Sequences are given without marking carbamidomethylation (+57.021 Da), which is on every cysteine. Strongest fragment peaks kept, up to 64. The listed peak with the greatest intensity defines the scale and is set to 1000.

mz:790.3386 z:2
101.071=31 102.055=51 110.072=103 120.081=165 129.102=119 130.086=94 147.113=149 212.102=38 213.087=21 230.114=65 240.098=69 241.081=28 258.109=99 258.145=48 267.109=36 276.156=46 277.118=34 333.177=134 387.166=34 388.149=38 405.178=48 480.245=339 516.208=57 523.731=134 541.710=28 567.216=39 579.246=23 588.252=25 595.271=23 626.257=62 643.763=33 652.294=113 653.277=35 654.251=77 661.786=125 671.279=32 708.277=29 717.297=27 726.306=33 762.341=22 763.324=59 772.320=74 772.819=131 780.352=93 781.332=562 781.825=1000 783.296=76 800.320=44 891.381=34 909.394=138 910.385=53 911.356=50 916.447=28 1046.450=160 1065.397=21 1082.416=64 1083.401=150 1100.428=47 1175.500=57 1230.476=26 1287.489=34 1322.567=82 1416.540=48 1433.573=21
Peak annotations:
a1: 101.07
imm E: 102.06
imm H: 110.07
imm F: 120.08
y1-H2O: 129.10
y1-NH3: 130.09
y1: 147.11
a2: 230.11
b2-H2O: 240.10
b2-NH3: 241.08
b2: 258.11
y2-H2O: 258.15
int EH: 267.11
y2: 276.16
int EF: 277.12
y3: 333.18
b3-H2O: 387.17
b3-NH3: 388.15
b3: 405.18
y4: 480.25
b4-H2O: 516.21
y9++: 523.73
b9-H2O++: 541.71
y10-H2O++: 579.25
y10++: 588.25
y5: 595.27
b11-H2O++: 643.76
y6: 652.29
b5-NH3: 654.25
y11++: 661.79
b5: 671.28
b12-H2O++: 708.28
y12++: 726.31
y7-H2O: 762.34
y7-NH3: 763.32
y7: 780.35
p-H2O++: 781.33
p-NH3++: 781.83
b6-NH3: 783.30
b6: 800.32
y8-H2O: 891.38
y8: 909.39
b7-NH3: 911.36
y9: 1046.45
b9-H2O: 1082.42
b9-NH3: 1083.40
b9: 1100.43
y10: 1175.50
b10-NH3: 1230.48
b11-NH3: 1287.49
y11: 1322.57
b12-NH3: 1416.54
b12: 1433.57
Likeliest peptide: QEFEHEQGDFGEK
Assignment confidence: very strong
Modified residues: none; Chemical formula: C68H94N18O26; Theoretical neutral mass: 1578.6587 Da; Bond coverage: 12 of 12; Taxon: Mus musculus; Neutral mass: 1578.663 Da

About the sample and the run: The sample was obtained from Mus musculus. Sample details: strain: immortalized brown preadipocytes; material: conditioned medium of differentiated brown adipocytes; medium: serum-free medium, 24 h; extract: 3-kDa concentrated secreted proteins, in-gel tryptic digest. Proteolytic enzyme: trypsin. The peptides were measured on Q Exactive.